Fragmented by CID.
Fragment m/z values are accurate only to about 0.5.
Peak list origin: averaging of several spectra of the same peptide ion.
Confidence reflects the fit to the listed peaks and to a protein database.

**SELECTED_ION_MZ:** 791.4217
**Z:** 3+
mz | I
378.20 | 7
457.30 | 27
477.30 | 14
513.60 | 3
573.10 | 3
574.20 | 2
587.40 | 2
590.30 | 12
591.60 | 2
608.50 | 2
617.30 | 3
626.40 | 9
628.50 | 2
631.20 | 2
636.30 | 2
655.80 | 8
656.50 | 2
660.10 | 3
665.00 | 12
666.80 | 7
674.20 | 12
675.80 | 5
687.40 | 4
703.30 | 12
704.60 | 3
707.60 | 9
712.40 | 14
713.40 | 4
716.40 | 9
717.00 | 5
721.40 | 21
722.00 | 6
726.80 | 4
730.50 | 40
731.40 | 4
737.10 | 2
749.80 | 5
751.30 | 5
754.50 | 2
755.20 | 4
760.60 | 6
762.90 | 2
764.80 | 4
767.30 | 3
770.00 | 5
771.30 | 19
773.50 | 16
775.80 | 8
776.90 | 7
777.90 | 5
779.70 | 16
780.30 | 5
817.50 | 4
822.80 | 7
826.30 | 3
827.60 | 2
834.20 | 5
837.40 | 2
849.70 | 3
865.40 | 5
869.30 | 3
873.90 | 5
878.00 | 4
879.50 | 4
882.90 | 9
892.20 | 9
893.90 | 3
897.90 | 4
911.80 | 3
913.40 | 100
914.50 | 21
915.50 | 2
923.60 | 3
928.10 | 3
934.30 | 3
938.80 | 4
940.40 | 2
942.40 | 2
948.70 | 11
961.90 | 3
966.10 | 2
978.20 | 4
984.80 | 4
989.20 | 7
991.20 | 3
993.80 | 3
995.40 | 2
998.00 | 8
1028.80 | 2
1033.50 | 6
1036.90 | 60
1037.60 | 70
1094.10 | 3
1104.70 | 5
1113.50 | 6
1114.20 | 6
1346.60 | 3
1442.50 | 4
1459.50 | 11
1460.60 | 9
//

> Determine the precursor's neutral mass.
Subtract 1.00728 from the m/z and multiply the result by 3: 2371.243 Da.

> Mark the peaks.
y8+ = 913.40, y18++ = 1036.90, b12++ = 730.50, y8++ = 457.30, b12-H2O++ = 721.40, y8+ M+1 = 914.50, y4+ = 477.30, b11-H2O++ = 665.00, b11++ = 674.20, y5+ = 590.30, y6+ = 703.30, b12+ = 1459.50, b16++ = 948.70, b15-H2O++ = 882.90, b12+ M+1 = 1460.60, b15++ = 892.20, b17++ = 998.00, y3+ = 378.20, y14++ = 822.80, b18++ = 1033.50, b7+ = 865.40, y15++ = 879.50, b11+ = 1346.60

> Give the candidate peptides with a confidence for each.
* WISEVLHFC(+57.02)SSLPILLVAC(+57.02)K [99%]

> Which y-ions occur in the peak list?
y3, y4, y5, y6, y8, y14, y15 and y18.

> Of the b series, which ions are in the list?
b7, b11, b12, b15, b16, b17 and b18.